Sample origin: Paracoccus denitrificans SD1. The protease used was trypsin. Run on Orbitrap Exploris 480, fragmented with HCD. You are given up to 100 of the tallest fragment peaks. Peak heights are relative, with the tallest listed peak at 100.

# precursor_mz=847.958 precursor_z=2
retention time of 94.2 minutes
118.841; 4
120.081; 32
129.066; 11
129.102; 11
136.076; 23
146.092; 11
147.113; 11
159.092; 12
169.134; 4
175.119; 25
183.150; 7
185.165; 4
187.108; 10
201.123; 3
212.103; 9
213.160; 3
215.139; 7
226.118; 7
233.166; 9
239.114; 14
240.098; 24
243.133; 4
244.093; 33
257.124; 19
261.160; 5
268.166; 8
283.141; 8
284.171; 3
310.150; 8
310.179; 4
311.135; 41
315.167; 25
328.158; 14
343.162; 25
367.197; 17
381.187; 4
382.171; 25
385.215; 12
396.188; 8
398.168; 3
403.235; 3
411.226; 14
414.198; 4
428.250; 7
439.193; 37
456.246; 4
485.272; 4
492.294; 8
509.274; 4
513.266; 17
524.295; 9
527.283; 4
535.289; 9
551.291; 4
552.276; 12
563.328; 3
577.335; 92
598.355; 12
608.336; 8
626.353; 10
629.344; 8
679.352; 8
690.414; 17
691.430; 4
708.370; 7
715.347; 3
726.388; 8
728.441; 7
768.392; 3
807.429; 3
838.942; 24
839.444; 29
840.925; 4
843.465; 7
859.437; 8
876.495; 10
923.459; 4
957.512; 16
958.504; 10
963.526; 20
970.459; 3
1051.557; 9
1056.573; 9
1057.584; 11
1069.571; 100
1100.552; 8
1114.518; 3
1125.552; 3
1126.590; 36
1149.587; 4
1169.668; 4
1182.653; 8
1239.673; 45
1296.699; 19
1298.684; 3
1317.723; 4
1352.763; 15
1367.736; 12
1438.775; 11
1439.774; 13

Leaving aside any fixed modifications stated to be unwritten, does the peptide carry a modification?
No, none.

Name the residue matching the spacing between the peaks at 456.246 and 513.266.
Taking the difference yields 57.020, in agreement with glycine (G), residue mass 57.021.

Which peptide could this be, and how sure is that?
#1 GADVLGLPITELMTHK [0.99]

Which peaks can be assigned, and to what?
147.113 y1 | 284.171 y2 | 385.215 y3 | 629.344 y5 | 859.437 y7 | 1069.571 y9 | 535.289 y9^2 | 1182.653 y10 | 1239.673 y11 | 1352.763 y12 | 129.066 b2 | 244.093 b3 | 343.162 b4 | 456.246 b5 | 513.266 b6 | 626.353 b7 | 129.102 y1-18 | 1051.557 y9-18 | 608.336 b7-18 | 315.167 a4 | 428.250 a5 | 485.272 a6 | 598.355 a7 | 839.444 precursor-17^2 | 268.166 int GLP
Likely co-fragmented peptide: QQAAGIYSWLPLGYK/2 at m/z 847.95, with 257.124 b2 | 367.197 y3 | 577.335 y5 | 690.414 y6 | 876.495 y7 | 963.526 y8 | 1126.590 y9 | 1296.699 y11 | 1367.736 y12 | 1438.775 y13